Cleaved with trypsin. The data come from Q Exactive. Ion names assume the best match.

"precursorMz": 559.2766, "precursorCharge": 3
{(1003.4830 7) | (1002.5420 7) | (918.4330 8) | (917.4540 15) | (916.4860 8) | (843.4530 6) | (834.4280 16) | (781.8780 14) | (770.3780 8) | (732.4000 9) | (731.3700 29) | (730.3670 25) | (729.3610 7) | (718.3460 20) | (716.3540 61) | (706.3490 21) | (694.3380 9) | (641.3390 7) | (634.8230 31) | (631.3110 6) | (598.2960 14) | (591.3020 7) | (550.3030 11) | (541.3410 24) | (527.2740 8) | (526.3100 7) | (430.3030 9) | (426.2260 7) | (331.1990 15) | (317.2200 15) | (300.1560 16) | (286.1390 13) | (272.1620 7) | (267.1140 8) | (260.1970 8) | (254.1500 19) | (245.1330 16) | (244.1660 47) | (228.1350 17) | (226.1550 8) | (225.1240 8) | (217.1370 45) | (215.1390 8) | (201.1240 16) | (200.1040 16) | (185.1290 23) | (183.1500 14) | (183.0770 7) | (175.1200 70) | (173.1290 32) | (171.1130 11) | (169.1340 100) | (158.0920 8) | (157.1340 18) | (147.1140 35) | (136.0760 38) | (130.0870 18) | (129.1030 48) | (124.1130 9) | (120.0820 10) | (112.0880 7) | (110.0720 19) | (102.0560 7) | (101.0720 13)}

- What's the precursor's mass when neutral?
  Mass (neutral) 1674.808 Da, computed as (m/z − 1.00728) × 3.

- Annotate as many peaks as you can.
  y1 +R (175.1200) | y6 (598.2960) | y8++ +PR (426.2260) | y10++ +TT (527.2740) | y11++ +Q (591.3020) | y12++ +S (634.8230) | y13++ +Y (716.3540) | y14++ +M (781.8780) | b2 +LM (245.1330) | y1-NH3 (158.0920) | y8-NH3 (834.4280) | a2 (217.1370) | int(TTP) (300.1560) | imm Q (101.0720) | imm R-NH3 (112.0880) | imm Y (136.0760)

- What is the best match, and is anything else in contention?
  LMYSQTTPRPGGPDR
Confidence in the match: 99%
Close rivals: -